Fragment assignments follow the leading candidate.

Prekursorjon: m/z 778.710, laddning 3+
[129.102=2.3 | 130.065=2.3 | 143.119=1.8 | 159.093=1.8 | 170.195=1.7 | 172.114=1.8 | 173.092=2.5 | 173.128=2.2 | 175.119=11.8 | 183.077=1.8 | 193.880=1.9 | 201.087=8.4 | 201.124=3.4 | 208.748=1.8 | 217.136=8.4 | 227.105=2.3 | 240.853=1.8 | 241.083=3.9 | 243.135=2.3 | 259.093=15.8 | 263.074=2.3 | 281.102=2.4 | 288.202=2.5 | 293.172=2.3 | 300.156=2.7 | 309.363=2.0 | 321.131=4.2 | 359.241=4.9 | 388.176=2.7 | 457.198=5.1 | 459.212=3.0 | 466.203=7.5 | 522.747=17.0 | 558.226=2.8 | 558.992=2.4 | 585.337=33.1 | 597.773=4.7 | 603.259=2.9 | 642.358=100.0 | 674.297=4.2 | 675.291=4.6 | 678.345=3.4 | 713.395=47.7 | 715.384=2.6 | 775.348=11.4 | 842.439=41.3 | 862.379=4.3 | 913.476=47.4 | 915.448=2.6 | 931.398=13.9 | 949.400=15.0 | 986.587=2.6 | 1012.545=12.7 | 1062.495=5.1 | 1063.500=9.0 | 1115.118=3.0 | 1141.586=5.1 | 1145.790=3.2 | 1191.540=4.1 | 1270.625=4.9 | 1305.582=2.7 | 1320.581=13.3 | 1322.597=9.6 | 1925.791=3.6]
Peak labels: 175.119 y1, 288.202 y2, 359.241 y3, 585.337 y5, 293.172 y5^2+, 642.358 y6, 713.395 y7, 842.439 y8, 913.476 y9, 1012.545 y10, 1141.586 y11, 1270.625 y12, 1322.597 b12, 217.136 a2, 173.092 int. AT, 173.128 int. LS-CO, 183.077 int. AE-H2O, 201.087 int. AE, 201.124 int. LS, 227.105 int. PE, 241.083 int. EE-H2O, 243.135 int. IE, 259.093 int. EE, 300.156 int. EVA, 459.212 int. SIEE, 159.093 imm(W)
Potential peptides:
#1 MLSSWATSSIEEVAEAGPEALR (prob. 0.90)
Mods: none; Formula: C100H160N26O36S; Theoretical neutral mass: 2333.1209 Da; Matched intensity: 68%; Organism: Homo sapiens; Precursor neutral mass: 2333.108 Da

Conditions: The sample was sourced from Homo sapiens. Fragment ions were generated by HCD.